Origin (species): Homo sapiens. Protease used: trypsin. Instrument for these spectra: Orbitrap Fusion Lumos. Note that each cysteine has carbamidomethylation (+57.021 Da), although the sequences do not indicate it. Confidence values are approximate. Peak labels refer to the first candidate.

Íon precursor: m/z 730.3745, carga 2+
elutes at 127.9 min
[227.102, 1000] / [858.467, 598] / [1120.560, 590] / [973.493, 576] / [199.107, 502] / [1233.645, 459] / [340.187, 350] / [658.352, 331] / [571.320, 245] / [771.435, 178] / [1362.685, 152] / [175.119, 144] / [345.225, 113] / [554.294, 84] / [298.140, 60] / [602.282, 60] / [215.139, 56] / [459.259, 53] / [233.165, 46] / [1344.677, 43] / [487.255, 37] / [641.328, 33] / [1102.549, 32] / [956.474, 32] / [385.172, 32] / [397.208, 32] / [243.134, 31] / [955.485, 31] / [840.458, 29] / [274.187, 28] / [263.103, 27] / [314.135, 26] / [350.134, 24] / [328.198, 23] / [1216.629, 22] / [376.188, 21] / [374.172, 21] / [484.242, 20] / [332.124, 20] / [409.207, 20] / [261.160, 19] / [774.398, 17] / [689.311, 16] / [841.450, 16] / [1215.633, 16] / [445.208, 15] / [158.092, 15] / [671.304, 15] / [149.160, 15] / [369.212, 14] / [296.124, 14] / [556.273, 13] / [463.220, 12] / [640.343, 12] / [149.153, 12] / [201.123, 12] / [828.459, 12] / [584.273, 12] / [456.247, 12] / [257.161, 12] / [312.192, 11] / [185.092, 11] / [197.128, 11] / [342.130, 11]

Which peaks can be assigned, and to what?
175.12: y1 +R, 274.19: y2 +V, 345.23: y3 +A, 571.32: y5 +PE, 658.35: y6 +S, 771.44: y7 +L, 858.47: y8 +S, 973.49: y9 +D, 1120.56: y10 +F, 1233.65: y11 +L, 1362.69: y12 +E, 227.10: b2 +PE, 340.19: b3 +L, 487.26: b4 +F, 602.28: b5 +D, 689.31: b6 +S, 158.09: y1-NH3, 257.16: y2-NH3, 328.20: y3-NH3, 554.29: y5-NH3, 640.34: y6-H2O, 641.33: y6-NH3, 840.46: y8-H2O, 955.49: y9-H2O, 956.47: y9-NH3, 1102.55: y10-H2O, 1215.63: y11-H2O, 1216.63: y11-NH3, 1344.68: y12-H2O, 584.27: b5-H2O, 671.30: b6-H2O, 199.11: a2, 312.19: a3, 459.26: a4, 185.09: int. SP, 201.12: int. SL, 215.14: int. EL-CO, 233.17: int. LF-CO, 243.13: int. EL, 261.16: int. LF, 263.10: int. FD, 296.12: int. SPE-H2O, 298.14: int. PEA, 314.14: int. SPE, 332.12: int. FDS-H2O, 350.13: int. FDS, 376.19: int. LFD, 385.17: int. SPEA, 397.21: int. PEAV, 463.22: int. LFDS

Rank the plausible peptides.
PELFDSLSPEAVR
Probability: 99%

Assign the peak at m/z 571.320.
mz=571.320; ion=y5; description=the last 5 residues (PEAVR), charge 1+

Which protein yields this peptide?
Retinaldehyde-binding protein 1 (RLBP1, P12271), residues 125 to 137.